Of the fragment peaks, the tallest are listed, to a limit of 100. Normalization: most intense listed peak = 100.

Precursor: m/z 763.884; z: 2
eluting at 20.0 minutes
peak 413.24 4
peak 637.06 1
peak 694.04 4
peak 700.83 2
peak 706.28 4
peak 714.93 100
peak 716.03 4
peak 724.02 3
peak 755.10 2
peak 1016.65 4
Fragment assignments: b2-H3PO4 (413.24) | p-H3PO4++ (714.93) | y6 (1016.65)
Candidate peptides:
1. [TMT6plex]-NS[Phospho]PEK[TMT6plex]EER (possible, 60%)
2. another sequence or form (possible, 40%)
Measured neutral mass: 1525.753 Da

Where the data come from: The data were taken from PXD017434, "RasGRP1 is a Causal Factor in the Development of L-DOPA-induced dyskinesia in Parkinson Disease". The sample comes from Mus musculus. Recorded for this sample: material: striatum; treatment: L-DOPA; extract: phosphopeptide enrichment (Fe-NTA). Enzymatic digestion was performed using trypsin. The spectra come from Orbitrap Fusion, and fragmentation was by CID. Fragment masses are of low resolution, good to about 0.5 m/z.